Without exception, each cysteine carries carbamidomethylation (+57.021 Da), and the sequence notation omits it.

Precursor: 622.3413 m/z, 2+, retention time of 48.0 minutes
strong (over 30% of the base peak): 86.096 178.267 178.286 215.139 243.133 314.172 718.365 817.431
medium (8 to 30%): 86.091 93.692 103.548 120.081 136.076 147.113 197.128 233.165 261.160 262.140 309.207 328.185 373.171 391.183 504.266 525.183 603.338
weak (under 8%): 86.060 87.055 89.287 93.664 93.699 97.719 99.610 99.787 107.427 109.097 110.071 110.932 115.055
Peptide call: ELALVDVLEDK
Conf.: 0.50
Lower-ranked matches: ELALVDVIEDK (0.50)
Leucine and isoleucine cannot be told apart here.
Measured neutral mass: 1242.668 Da
Fragment assignments, assuming the first: 86.096 -> immonium L/I, 147.113 -> y1, 215.139 -> a2, 243.133 -> b2, 262.140 -> y2, 314.172 -> b3, 328.185 -> internal LVD, 373.171 -> y3-H2O, 391.183 -> y3, 504.266 -> y4, 603.338 -> y5, 718.365 -> y6, 817.431 -> y7

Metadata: This one is from Homo sapiens. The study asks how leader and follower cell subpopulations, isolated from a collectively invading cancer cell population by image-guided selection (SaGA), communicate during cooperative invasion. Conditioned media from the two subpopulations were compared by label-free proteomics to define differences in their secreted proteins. Sample details: material: conditioned medium; strain: leader subpopulation. Protease: trypsin. Note that the data were acquired on Thermo Orbitrap Fusion Lumos Tribrid with HCD fragmentation.